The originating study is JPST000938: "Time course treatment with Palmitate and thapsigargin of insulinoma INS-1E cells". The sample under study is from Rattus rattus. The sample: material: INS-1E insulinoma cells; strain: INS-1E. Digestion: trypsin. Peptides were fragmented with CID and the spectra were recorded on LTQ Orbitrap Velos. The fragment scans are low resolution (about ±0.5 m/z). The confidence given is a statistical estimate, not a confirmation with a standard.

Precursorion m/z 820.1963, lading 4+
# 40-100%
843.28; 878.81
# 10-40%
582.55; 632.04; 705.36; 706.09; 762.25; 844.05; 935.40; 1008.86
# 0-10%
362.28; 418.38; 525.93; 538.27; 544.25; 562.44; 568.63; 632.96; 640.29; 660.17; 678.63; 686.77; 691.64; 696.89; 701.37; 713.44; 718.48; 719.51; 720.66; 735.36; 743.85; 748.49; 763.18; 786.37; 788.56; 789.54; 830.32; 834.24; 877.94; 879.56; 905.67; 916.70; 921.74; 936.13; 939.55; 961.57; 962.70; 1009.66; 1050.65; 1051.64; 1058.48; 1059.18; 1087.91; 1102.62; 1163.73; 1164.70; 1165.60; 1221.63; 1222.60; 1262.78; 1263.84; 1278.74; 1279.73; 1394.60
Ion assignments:
- 843.28: y15++
- 878.81: y16++
- 762.25: b11++
- 632.04: b9++
- 935.40: y17++
- 1008.86: y18++
- 706.09: y19+++
- 705.36: b10++
- 582.55: b8++
- 788.56: b5-H2O
- 1058.48: y19++
- 1050.65: b7
- 1163.73: b8
- 719.51: b4
- 701.37: b4-H2O
- 1262.78: b9
- 1164.70: b8 M+1
- 1263.84: b9 M+1
- 1051.64: b7 M+1
- 789.54: b5-H2O M+1
- 720.66: b4 M+1
Putative IDs: {"[+304.2054]-TAELSPFIVFIAPTDQGAETEALRQLR": "high"}
Modified residues: an iTRAQ 8-plex tag on the N-terminus
Formula: C140[13C]7H237N38[15N]O45
Mass error: -3.0 ppm
Share of listed intensity explained: 73%
Source protein: 55 kDa erythrocyte membrane protein (Mpp1, Q6F6B2)
Position in protein: 391-417
Order not fixed by the main ion series: T1-L4, S5-F7, P13-R27